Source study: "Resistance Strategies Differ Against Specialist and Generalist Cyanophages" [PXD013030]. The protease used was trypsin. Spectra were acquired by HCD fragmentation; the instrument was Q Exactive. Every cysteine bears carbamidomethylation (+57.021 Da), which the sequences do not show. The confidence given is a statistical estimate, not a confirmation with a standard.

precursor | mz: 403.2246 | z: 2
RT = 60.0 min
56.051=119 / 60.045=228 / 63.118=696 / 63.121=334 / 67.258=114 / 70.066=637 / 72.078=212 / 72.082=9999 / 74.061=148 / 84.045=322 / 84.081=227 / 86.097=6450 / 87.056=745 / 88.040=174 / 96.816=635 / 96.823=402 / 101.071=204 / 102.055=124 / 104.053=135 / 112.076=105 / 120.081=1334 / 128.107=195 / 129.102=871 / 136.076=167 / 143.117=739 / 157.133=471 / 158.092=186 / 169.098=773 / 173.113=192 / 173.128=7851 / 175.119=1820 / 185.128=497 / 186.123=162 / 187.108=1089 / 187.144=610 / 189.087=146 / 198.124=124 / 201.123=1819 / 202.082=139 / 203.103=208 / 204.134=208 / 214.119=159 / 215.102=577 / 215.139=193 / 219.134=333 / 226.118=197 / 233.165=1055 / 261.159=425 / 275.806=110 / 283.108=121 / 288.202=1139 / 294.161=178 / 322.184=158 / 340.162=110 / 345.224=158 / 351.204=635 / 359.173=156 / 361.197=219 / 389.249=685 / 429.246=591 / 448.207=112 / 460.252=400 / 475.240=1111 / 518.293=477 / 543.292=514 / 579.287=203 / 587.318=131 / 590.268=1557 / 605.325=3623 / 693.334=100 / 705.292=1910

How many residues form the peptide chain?
Peptide length = 7 residues.

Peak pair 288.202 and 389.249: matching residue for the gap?
Gap 101.047: threonine (T), residue mass 101.048.

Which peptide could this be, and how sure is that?
SLSETIR
Match confidence: confident
Also possible: nothing close

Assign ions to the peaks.
60.045 = a1, 74.061 = immonium T, 84.045 = immonium E-H2O, 86.097 = immonium L/I, 102.055 = immonium E, 158.092 = y1-NH3, 173.128 = a2, 175.119 = y1, 187.144 = internal TI-CO, 201.123 = b2, 215.139 = internal TI, 288.202 = y2, 294.161 = y5-H2O^2, 389.249 = y3, 518.293 = y4, 587.318 = y5-H2O, 605.325 = y5

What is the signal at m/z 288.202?
m/z 288.202 is identified as y2, representing the last 2 residues (IR), charge 1+.

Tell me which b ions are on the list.
b2.

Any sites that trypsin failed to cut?
There are none.

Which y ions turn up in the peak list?
y1, y2, y3, y4 and y5.